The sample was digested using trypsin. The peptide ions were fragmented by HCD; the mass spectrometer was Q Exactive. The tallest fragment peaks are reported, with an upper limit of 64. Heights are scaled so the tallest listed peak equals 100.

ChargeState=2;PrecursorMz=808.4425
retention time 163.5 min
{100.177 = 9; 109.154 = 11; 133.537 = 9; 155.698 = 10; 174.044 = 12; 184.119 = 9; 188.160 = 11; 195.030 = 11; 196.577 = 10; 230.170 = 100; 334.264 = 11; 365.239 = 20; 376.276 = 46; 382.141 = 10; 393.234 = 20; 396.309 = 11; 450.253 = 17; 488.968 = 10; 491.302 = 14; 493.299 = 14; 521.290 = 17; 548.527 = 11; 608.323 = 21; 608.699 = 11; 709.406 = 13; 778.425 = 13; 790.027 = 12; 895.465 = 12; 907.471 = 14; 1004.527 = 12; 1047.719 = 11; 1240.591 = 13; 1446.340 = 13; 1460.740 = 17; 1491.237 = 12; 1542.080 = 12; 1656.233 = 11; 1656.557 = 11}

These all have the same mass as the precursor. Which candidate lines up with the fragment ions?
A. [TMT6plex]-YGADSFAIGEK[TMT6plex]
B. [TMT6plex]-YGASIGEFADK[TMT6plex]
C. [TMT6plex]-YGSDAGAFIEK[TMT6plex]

(B)
Totals of matched b and y ions: 5 for A, 11 for B and 4 for C.

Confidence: 0.99
Ion assignments: 230.170 = intact tag; 376.276 = y1; 608.323 = b4; 365.239 = a1; 393.234 = b1; 521.290 = b3; 450.253 = b2; 493.299 = a3; 907.471 = b7; 491.302 = y2; 778.425 = b6; 709.406 = y4; 1240.591 = b10; 895.465 = y6